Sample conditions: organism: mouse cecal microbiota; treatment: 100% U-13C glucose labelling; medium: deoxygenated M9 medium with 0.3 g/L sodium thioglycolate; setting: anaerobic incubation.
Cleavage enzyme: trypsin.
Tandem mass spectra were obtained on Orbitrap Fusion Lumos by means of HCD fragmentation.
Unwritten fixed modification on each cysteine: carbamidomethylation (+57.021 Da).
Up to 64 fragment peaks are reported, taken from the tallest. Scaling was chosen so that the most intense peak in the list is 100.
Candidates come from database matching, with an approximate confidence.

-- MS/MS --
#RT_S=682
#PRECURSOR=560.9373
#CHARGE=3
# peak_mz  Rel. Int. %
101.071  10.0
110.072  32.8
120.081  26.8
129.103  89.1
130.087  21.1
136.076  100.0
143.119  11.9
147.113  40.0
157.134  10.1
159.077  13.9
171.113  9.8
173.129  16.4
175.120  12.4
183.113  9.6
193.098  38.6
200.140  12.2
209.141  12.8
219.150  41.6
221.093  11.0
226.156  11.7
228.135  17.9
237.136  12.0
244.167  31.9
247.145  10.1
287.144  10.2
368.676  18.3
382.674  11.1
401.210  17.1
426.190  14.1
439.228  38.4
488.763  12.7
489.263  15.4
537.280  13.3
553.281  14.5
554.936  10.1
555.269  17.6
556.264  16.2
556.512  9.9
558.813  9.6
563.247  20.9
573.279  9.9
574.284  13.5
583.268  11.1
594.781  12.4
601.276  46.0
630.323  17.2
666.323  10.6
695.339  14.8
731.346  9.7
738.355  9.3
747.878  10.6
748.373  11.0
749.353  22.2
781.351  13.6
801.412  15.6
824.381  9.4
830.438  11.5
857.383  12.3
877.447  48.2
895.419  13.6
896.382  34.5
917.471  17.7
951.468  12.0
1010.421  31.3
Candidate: DGKYHYSSLNNGTPK - 0.99
Modifications: none; Elemental formula: C73H109N21O25; Calculated monoisotopic mass: 1679.7903 Da; Error: -0.2 ppm; Bonds covered: 7 of 14; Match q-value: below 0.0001; Residues whose order the peaks leave open: D1-H5, S8-L9, N11-T13
Fragment assignments: {"immonium H": 110.07, "y1-H2O": 129.10, "y1-NH3": 130.09, "immonium Y": 136.08, "y1": 147.11, "y2-H2O": 226.16, "y2": 244.17, "b6++": 382.67, "b7++": 426.19, "parent-H2O+++": 554.94, "parent-NH3+++": 555.27, "a5": 573.28, "b10++": 583.27, "b5": 601.28, "y6": 630.32, "y8": 830.44, "y9": 917.47}